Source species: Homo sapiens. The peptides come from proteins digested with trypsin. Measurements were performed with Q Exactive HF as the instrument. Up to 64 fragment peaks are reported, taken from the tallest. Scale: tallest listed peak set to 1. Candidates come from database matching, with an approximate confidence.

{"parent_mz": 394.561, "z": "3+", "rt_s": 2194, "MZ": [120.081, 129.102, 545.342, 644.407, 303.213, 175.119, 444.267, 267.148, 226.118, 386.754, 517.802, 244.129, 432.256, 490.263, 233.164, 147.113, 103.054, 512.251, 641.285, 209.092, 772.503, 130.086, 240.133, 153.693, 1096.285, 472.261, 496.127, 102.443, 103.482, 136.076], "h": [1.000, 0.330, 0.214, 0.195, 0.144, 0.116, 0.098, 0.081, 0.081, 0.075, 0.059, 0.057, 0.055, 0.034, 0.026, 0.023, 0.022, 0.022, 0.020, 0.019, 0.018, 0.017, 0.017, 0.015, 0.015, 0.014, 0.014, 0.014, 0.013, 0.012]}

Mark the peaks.
175.12 = y1 +R, 303.21 = y2 +K, 432.26 = y3 +E, 545.34 = y4 +I, 644.41 = y5 +V, 772.50 = y6 +K, 386.75 = y6(2+), 444.27 = y7(2+) +D, 517.80 = y8(2+) +F, 267.15 = a2, 244.13 = internal DK, 490.26 = internal FDKV, 120.08 = imm. F

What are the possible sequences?
FFDKVIEKR - 0.99

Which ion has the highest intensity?
The m/z 120.081 peak is imm. F, meaning the immonium ion of phenylalanine.

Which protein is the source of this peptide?
Rab-like protein 3 (RABL3, Q5HYI8), residues 199 to 207.

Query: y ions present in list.
y1, y2, y3, y4, y5, y6, y7 and y8.

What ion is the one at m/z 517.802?
Peak m/z 517.802 -> y8(2+): the last 8 residues (FDKVIEKR), charge 2+.